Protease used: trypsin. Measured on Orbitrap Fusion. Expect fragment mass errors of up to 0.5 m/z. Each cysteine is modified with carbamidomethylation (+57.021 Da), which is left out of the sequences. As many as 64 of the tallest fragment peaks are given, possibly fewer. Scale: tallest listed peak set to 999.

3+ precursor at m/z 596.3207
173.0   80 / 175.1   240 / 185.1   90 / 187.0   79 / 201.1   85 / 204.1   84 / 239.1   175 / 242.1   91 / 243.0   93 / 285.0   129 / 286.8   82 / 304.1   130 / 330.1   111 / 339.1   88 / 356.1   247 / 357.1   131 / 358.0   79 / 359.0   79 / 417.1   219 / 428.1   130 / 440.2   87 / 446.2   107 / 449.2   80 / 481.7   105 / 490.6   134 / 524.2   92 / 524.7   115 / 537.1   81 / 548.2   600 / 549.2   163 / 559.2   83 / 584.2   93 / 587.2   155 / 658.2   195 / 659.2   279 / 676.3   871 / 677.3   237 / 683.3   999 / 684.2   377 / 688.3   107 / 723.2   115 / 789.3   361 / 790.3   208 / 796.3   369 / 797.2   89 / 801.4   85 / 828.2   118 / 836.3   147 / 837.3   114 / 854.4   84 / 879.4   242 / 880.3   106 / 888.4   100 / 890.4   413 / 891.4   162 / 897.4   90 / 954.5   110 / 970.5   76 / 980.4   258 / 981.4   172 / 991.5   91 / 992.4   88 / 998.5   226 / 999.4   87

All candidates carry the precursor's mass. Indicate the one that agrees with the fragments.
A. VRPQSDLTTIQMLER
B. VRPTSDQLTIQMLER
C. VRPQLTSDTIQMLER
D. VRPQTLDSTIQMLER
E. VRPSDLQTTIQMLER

Answer: A

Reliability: 99%
Matched peaks:
175.1 → y1
304.1 → y2
417.1 → y3
548.2 → y4
676.3 → y5
789.3 → y6
890.4 → y7
446.2 → y7^2+
991.5 → y8
683.3 → b6
796.3 → b7
897.4 → b8
449.2 → b8^2+
998.5 → b9
658.2 → y5-18
659.2 → y5-17
239.1 → b2-17
440.2 → b8-18^2+
970.5 → a9
549.2 → y4 isotope
677.3 → y5 isotope
684.2 → b6 isotope
790.3 → y6 isotope
797.2 → b7 isotope
891.4 → y7 isotope
999.4 → b9 isotope